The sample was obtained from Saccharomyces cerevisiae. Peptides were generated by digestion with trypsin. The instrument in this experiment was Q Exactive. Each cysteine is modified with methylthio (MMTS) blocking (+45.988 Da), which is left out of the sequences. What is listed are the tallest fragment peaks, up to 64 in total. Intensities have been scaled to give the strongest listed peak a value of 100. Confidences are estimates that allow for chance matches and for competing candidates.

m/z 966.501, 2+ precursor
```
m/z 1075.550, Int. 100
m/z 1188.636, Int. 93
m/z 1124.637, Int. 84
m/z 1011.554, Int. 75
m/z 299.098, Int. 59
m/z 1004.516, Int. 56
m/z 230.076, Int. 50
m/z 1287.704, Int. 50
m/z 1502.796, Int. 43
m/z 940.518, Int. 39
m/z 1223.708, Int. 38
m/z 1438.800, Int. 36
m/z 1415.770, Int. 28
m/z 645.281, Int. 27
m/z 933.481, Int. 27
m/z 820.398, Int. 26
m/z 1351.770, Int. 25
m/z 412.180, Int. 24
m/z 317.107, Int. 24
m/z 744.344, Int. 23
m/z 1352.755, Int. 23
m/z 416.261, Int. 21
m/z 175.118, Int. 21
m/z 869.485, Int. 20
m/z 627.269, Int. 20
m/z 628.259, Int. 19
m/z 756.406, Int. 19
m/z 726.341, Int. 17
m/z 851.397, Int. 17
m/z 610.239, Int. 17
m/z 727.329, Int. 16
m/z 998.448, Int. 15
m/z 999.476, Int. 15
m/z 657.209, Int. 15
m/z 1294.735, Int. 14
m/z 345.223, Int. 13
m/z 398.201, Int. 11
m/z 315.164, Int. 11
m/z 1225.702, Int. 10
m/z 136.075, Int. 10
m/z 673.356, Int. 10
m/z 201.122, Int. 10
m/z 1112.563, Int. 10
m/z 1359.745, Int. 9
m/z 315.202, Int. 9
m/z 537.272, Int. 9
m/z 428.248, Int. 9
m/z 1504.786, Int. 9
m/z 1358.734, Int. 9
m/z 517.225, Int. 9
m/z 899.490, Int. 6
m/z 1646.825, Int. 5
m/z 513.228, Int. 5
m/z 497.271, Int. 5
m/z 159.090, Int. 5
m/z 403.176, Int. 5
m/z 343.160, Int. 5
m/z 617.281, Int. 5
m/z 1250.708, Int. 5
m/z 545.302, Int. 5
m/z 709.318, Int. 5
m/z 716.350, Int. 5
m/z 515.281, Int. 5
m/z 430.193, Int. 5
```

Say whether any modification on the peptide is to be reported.
Yes, list oxidation on M13.

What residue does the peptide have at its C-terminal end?
Arginine (R).

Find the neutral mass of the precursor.
Mass (neutral) 1930.987 Da, computed as (m/z − 1.00728) × 2.

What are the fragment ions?
1075.550 -> y10 | 1188.636 -> y11 | 1124.637 -> y11-CH4SO | 1011.554 -> y10-CH4SO | 299.098 -> b3-H2O | 1004.516 -> y9 | 230.076 -> b2 | 1287.704 -> y12 | 1502.796 -> y15 | 940.518 -> y9-CH4SO | 1223.708 -> y12-CH4SO | 1438.800 -> y15-CH4SO | 1415.770 -> y14 | 645.281 -> b7 | 933.481 -> y8 | 820.398 -> y7 | 1351.770 -> y14-CH4SO | 412.180 -> b4-H2O | 317.107 -> b3 | 744.344 -> b8 | 416.261 -> y4 | 175.118 -> y1 | 869.485 -> y8-CH4SO | 627.269 -> b7-H2O | 628.259 -> b7-NH3 | 726.341 -> b8-H2O | 727.329 -> b8-NH3 | 1294.735 -> y13-CH4SO | 345.223 -> y3 | 315.164 -> internal SGAV | 673.356 -> y6 | 201.122 -> internal SL | 1359.745 -> y13+i | 1358.734 -> y13 | 517.225 -> b5 | 545.302 -> y5 | 716.350 -> a8 | 430.193 -> b4

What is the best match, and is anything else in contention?
NDSLSGAVIAAIM[Oxidation]QEAGLR [99%]

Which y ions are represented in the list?
y1, y3, y4, y5, y6, y7, y8, y9, y10, y11, y12, y13, y14 and y15.

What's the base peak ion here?
At m/z 1075.550: y10, corresponding to the last 10 residues (AAIMQEAGLR), charge 1+.

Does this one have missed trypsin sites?
No, none.